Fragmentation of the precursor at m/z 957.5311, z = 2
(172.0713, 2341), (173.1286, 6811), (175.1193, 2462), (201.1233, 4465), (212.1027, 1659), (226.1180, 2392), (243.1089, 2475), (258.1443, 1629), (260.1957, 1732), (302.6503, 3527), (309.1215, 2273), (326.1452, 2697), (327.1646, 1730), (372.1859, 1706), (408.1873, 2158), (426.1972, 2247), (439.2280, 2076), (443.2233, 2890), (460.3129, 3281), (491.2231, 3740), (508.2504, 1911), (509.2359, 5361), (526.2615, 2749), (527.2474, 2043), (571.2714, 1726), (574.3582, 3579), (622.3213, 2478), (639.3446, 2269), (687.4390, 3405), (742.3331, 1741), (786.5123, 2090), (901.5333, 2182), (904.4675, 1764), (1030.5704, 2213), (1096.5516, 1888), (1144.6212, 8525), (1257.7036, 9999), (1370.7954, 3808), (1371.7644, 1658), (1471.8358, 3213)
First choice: SLGNATIINEDVLNSLLK (99%)
Mods: none
Monoisotopic mass: 1913.0470 Da
Precursor error: +0.4 ppm
Matched intensity: 64%
Backbone bonds with an ion: 14 of 17
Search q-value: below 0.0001
Protein's organism: Echinococcus multilocularis
Measured neutral mass: 1913.048 Da
Residues the ladder does not order: S1-L2, S15-L16, L17-K18
Peak assignments: internal-GN = 172.0713, a2 = 173.1286, b2 = 201.1233, internal-GNA = 243.1089, b3 = 258.1443, y2 = 260.1957, b4 = 372.1859, b5-17 = 426.1972, b5 = 443.2233, y4 = 460.3129, b6-18 = 526.2615, b6-17 = 527.2474, y5 = 574.3582, b7-18 = 639.3446, y6 = 687.4390, y7 = 786.5123, y8 = 901.5333, y9 = 1030.5704, y10 = 1144.6212, y11 = 1257.7036, y12 = 1370.7954, y13 = 1471.8358

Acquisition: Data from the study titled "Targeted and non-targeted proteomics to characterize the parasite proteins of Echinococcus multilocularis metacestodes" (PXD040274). The specimen is from Echinococcus multilocularis. The protease used was trypsin. The fragments were produced by HCD.